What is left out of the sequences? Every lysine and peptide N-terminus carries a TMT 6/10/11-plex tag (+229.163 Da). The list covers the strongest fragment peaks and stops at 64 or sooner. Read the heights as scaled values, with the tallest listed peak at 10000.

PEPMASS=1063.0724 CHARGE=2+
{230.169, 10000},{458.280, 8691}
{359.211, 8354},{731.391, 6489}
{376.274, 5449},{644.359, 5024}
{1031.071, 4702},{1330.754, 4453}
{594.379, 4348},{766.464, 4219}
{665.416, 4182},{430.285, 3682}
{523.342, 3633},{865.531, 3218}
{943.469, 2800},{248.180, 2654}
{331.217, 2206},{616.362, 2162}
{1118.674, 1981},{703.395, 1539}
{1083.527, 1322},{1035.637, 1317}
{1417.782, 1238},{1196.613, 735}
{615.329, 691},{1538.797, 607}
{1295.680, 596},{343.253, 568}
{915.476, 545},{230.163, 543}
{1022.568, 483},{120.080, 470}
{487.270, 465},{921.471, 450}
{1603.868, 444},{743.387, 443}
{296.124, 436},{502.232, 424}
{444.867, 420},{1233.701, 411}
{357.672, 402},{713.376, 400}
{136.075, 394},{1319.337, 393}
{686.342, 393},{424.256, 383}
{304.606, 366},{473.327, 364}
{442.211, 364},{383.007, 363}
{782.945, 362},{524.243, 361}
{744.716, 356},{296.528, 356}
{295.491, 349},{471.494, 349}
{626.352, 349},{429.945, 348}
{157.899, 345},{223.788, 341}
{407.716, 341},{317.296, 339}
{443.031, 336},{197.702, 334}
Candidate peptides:
1) EVWSPDM[Oxidation]GLVTAAFK - near certain
PTMs: oxidation on M7
Molecular formula: C92[13C]8H155N19[15N]2O27S
Theoretical neutral mass: 2124.1331 Da
Precursor error: -1.3 ppm
Share of listed intensity explained: 86%
Backbone bonds with an ion: 12 of 14
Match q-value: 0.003
Ion assignments: 230.169: intact tag, 458.280: b2+, 359.211: b1+, 731.391: b4+, 376.274: y1+, 644.359: b3+, 1031.071: p-CH4SO++, 1330.754: y11-CH4SO+, 594.379: y3+, 766.464: y5+, 665.416: y4+, 430.285: a2+, 523.342: y2+, 865.531: y6+, 943.469: b6+, 331.217: a1+, 616.362: a3+, 1118.674: y9-CH4SO+, 703.395: a4+, 1083.527: b8-CH4SO+, 1035.637: y8+, 1417.782: y12-CH4SO+, 1196.613: b9-CH4SO+, 1538.797: b13-CH4SO+, 1295.680: b10-CH4SO+, 915.476: a6+, 120.080: immonium F, 1603.868: y13-CH4SO+, 1233.701: y10-CH4SO+, 713.376: b4-H2O+, 626.352: b3-H2O+

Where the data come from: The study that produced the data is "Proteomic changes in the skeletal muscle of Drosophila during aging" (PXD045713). The biological source of the sample is Drosophila melanogaster. Sample details: run type: fraction series; strain: w1118; material: thorax (skeletal muscle), male; mixed conditions: age 1 week and 8 weeks; fraction: 2. Proteins were proteolysed with trypsin. MS instrument: Orbitrap Fusion | fragmentation: HCD.